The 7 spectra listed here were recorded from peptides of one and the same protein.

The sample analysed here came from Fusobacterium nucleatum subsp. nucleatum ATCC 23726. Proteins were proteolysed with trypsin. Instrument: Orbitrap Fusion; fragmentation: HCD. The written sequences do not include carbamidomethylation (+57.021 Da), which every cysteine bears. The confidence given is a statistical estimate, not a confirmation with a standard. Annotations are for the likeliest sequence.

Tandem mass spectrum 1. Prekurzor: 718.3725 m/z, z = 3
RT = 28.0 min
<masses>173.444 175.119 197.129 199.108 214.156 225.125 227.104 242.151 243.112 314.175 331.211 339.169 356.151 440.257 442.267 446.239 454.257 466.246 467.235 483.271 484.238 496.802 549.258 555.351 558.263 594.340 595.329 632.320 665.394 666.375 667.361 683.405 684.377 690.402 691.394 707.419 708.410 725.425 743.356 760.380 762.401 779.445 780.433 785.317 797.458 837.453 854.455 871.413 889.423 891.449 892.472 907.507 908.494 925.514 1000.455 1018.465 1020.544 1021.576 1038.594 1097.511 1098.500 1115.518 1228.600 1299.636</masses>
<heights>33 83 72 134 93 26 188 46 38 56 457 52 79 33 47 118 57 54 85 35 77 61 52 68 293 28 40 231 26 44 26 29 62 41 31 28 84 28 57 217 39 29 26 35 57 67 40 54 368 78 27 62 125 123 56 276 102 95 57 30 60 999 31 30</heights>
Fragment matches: 175.12 y1; 199.11 internal-PE-CO; 214.16 a2; 225.13 b2-NH3; 227.10 internal-PE; 242.15 b2; 243.11 internal-NQ; 314.18 internal-LEA; 331.21 y3; 339.17 b3-NH3; 442.27 internal-KLEA; 446.24 y4; 454.26 b8-H2O²⁺; 466.25 b4-H2O; 549.26 y9-H2O²⁺; 558.26 y9²⁺; 594.34 b5-H2O; 595.33 b5-NH3; 632.32 y5; 707.42 b6-H2O; 708.41 b6-NH3; 725.43 b6; 743.36 y6-NH3; 760.38 y6; 785.32 internal-PEEQWD; 837.45 b7-NH3; 854.46 b14²⁺; 871.41 y7-H2O; 889.42 y7; 907.51 b8-H2O; 908.49 b8-NH3; 925.51 b8; 1000.46 y8-H2O; 1018.47 y8; 1021.58 b9-NH3; 1038.59 b9; 1097.51 y9-H2O; 1098.50 y9-NH3; 1115.52 y9; 1228.60 y10; 1299.64 y11
Candidate peptides: {"QLNQKLEALPEEQWDGVR": "almost certain"}

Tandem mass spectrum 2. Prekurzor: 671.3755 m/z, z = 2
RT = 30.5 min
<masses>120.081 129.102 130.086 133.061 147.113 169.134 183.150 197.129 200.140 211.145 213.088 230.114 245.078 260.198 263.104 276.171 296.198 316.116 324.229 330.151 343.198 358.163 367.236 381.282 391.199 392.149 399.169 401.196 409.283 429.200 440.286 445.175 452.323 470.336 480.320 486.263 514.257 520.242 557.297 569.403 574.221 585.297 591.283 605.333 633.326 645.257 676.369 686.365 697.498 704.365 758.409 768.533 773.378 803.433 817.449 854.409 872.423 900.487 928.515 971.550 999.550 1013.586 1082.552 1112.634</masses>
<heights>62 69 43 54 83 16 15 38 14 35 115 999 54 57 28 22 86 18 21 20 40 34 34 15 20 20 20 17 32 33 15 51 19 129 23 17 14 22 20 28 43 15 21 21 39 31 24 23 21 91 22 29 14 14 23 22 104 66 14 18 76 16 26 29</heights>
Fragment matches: 120.08 immonium F; 129.10 y1-H2O; 130.09 y1-NH3; 147.11 y1; 260.20 y2; 316.12 internal-DEA; 324.23 internal-PLI; 330.15 b3; 392.15 internal-FDE; 440.29 y8-H2O²⁺; 445.18 b4; 452.32 y4-H2O; 470.34 y4; 569.40 y5; 574.22 b5; 645.26 b6; 697.50 y6; 768.53 y7; 854.41 b8-H2O; 872.42 b8; 1082.55 b10
Candidate peptides: {"[Gln->pyro-Glu]-QAFDEAKVPLIK": "almost certain"}

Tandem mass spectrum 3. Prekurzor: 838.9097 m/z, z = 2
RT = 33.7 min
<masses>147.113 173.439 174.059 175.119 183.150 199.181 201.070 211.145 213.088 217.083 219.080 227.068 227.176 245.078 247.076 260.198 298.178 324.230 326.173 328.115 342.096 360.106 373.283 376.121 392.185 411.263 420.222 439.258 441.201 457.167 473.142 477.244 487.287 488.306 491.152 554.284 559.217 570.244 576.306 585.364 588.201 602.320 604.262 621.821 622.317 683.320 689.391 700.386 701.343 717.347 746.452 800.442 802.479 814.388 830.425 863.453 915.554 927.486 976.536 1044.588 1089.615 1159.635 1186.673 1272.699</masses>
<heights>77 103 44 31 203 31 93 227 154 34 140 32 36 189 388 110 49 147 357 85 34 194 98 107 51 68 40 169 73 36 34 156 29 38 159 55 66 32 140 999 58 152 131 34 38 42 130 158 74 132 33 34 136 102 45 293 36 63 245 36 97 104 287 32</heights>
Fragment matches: 147.11 y1; 183.15 internal-PL-CO; 199.18 internal-LL-CO; 211.15 internal-PL; 213.09 internal-DP; 217.08 internal-DE-CO; 219.08 a2; 227.07 internal-DE-H2O; 227.18 internal-LL; 245.08 internal-DE; 247.08 b2; 260.20 y2; 324.23 internal-PLL; 326.17 internal-DPL; 328.12 internal-DPD; 342.10 internal-DED-H2O; 360.11 internal-DED; 373.28 y3; 376.12 b3; 392.19 internal-LYD; 439.26 internal-DPLL; 441.20 internal-DPDI; 473.14 b4-H2O; 488.31 y4; 491.15 b4; 585.36 y5; 588.20 b5; 602.32 internal-PLLYD; 700.39 y6; 863.45 y7; 976.54 y8; 1089.62 y9; 1186.67 y10
Candidate peptides: {"MDEDPLLYDPDIIK": "almost certain"}
Probably mixed in: TALKDASLEANQIDEILLVGGSTR/3 at m/z 838.79, with 175.12 y1; 420.22 y4; 477.24 y5; 689.39 y7; 802.48 y8; 1159.64 y11

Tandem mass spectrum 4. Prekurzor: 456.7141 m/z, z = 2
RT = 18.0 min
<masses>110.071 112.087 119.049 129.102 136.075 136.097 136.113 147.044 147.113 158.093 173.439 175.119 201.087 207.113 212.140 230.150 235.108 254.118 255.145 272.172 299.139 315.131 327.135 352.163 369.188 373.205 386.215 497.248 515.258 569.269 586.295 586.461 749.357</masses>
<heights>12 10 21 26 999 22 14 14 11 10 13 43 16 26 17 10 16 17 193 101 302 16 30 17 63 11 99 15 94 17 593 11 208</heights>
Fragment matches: 112.09 immonium R-NH3; 136.08 immonium Y; 158.09 y1-NH3; 175.12 y1; 201.09 internal-AE; 207.11 internal-YA-CO; 235.11 internal-YA; 255.15 y2-NH3; 272.17 y2; 299.14 a2; 315.13 internal-AEN; 327.14 b2; 369.19 y3-NH3; 386.22 y3; 497.25 y4-H2O; 515.26 y4; 569.27 y5-NH3; 586.30 y5; 749.36 y6
Candidate peptides: {"YYAENPR": "almost certain"}

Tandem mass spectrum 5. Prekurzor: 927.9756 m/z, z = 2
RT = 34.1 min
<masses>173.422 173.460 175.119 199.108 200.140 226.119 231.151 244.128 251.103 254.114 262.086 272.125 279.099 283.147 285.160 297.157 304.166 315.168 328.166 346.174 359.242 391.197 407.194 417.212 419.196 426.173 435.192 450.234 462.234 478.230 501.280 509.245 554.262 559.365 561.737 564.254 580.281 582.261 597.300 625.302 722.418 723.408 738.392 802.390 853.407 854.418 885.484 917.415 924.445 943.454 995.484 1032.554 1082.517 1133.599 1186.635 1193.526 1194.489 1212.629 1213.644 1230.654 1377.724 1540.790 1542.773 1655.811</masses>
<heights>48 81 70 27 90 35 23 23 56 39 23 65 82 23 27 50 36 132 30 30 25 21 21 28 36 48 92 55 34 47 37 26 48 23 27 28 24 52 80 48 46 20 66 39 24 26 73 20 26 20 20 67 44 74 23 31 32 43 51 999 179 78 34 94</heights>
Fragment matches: 175.12 y1; 199.11 internal-PT; 200.14 b2; 244.13 internal-KD; 251.10 internal-YS; 279.10 internal-DY; 297.16 b3-H2O; 315.17 b3; 328.17 internal-FPT-H2O; 346.17 internal-FPT; 359.24 y3; 407.19 internal-KDY; 450.23 a4; 478.23 b4; 554.26 internal-KDYF; 559.37 y5; 597.30 a5; 625.30 b5; 722.42 y6; 885.48 y7; 1032.55 y8; 1133.60 y9; 1212.63 y10-H2O; 1230.65 y10; 1377.72 y11; 1540.79 y12; 1655.81 y13
Candidate peptides: {"AKDYFPTFYYSLALR": "almost certain"}

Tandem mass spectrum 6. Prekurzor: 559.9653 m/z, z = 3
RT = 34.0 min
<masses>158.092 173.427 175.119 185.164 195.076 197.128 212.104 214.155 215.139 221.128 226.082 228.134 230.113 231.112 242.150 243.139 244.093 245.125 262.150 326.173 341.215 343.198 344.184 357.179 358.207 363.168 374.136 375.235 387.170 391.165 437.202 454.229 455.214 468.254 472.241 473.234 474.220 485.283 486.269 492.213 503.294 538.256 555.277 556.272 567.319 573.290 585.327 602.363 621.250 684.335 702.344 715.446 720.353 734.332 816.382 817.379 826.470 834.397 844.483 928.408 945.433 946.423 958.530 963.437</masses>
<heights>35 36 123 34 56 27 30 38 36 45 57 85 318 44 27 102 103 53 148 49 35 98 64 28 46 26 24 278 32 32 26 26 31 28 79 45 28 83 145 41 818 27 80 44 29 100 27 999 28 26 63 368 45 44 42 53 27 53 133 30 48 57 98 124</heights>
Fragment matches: 158.09 y1-NH3; 175.12 y1; 212.10 b2-H2O; 214.16 internal-QL-CO; 226.08 internal-NE-H2O; 228.13 internal-VQ; 230.11 b2; 242.15 internal-QL; 244.09 internal-NE; 245.13 y2-NH3; 262.15 y2; 326.17 b3-NH3; 341.22 internal-LVQ; 343.20 b3; 357.18 internal-NEL; 358.21 y3-NH3; 363.17 internal-TFN; 375.24 y3; 454.23 b4-H2O; 455.21 b4-NH3; 472.24 b4; 485.28 y4-H2O; 486.27 y4-NH3; 503.29 y4; 555.28 b5-H2O; 573.29 b5; 585.33 y5-NH3; 602.36 y5; 702.34 b6-H2O; 715.45 y6; 720.35 b6; 816.38 b7-H2O; 817.38 b7-NH3; 826.47 y7-H2O; 834.40 b7; 844.48 y7; 945.43 b8-H2O; 946.42 b8-NH3; 958.53 y8; 963.44 b8
Candidate peptides: {"TQLETFNELVQLSR": "almost certain"}

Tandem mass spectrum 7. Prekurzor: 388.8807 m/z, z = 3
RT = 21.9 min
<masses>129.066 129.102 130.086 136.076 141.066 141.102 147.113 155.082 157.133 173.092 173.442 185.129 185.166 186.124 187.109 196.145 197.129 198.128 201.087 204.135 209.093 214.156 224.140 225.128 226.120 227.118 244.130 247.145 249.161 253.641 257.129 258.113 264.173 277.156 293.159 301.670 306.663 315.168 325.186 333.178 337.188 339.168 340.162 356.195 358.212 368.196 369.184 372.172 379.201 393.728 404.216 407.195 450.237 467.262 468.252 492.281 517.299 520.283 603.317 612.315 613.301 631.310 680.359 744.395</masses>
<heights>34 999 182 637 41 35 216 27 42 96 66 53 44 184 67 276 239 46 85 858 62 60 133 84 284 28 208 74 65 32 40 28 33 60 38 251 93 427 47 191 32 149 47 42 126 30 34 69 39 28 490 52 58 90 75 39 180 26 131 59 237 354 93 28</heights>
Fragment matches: 129.10 y1-H2O; 130.09 y1-NH3; 136.08 immonium Y; 147.11 y1; 157.13 internal-LA-CO; 173.09 internal-AE-CO; 185.13 internal-LA; 186.12 y2-H2O; 187.11 y2-NH3; 201.09 internal-AE; 204.14 y2; 214.16 a2; 224.14 b2-H2O; 244.13 internal-DK; 249.16 internal-YL-CO; 277.16 internal-YL; 315.17 y3-H2O; 333.18 y3; 339.17 b3-H2O; 404.22 y4; 407.20 internal-DKY; 467.26 b4-H2O; 517.30 y5; 631.31 b5-NH3; 680.36 y6; 744.40 b6-NH3
Candidate peptides: {"QLDKYLAEGK": "almost certain"}

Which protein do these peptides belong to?
2-hydroxyglutaryl-CoA dehydratase D-component (hgdB, D5RC19).

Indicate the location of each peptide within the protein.
YYAENPR (13-19), QLDKYLAEGK (21-30), AKDYFPTFYYSLALR (65-79), QLNQKLEALPEEQWDGVR (217-234), MDEDPLLYDPDIIK (292-305), QAFDEAKVPLIK (342-353), TQLETFNELVQLSR (368-381).

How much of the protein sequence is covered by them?
Together they cover 90 out of 382 residues (24%).